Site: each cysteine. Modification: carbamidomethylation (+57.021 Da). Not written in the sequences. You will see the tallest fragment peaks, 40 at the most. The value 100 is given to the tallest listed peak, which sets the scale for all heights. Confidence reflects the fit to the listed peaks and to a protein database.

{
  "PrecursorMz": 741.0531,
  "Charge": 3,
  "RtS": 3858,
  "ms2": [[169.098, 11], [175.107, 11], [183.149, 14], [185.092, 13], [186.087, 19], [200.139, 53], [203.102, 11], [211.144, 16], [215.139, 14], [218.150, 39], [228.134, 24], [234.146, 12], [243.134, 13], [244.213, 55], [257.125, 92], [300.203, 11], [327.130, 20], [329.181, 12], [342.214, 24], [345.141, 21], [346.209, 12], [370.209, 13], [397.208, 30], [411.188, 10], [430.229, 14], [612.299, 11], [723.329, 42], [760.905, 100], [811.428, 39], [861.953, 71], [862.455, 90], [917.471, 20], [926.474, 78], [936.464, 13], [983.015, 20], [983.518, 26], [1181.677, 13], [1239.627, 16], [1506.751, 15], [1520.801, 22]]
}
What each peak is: {"y(2) +AK": 218.150, "y(3) +Q": 346.209, "y(8)": 936.464, "y(10) +FR": 1239.627, "y(13) +PAI": 1520.801, "y(13)^2": 760.905, "y(14)^2 +T": 811.428, "y(15)^2 +T": 861.953, "y(16)^2 +E": 926.474, "y(17)^2 +L": 983.015, "b(3) +AAN": 257.125, "b(4) +L": 370.209, "y(2)-18": 200.139, "y(3)-17": 329.181, "y(16)-18^2": 917.471, "a(4)": 342.214, "int. PA": 169.098, "int. TT-28": 175.107, "int. TT-18": 185.092, "int. AN": 186.087, "int. TT": 203.102, "int. LE-28": 215.139, "int. NL": 228.134, "int. LE": 243.134, "y(15)^2 iso1": 862.455, "y(17)^2 iso1": 983.518}
ID: AANLETTPAIFRPVCAYQAK
Probability correct: 90%
Molecular formula: C99H157N27O29S; Precursor mass error: +0.6 ppm; Intensity explained: 75%; From protein: 4Fe-4S ferredoxin-type domain-containing protein (EHI_154450, B1N5A6); Observed mass: 2220.137 Da; Order taken from the database: A1-N3, P8-I10, F11-R12, P13-Y17, A19-K20

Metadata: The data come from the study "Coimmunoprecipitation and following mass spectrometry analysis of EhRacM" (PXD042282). The sample analysed here came from Entamoeba histolytica HM-1:IMSS. Sample conditions: strain: HM-1:IMSS; material: trophozoites; genotype: HA-EhRacM overexpression; treatment: DSP crosslinking; medium: BIS medium; extract: anti-HA co-immunoprecipitation eluate. Protease used: trypsin. The experiment used Orbitrap Fusion Lumos as its mass spectrometer.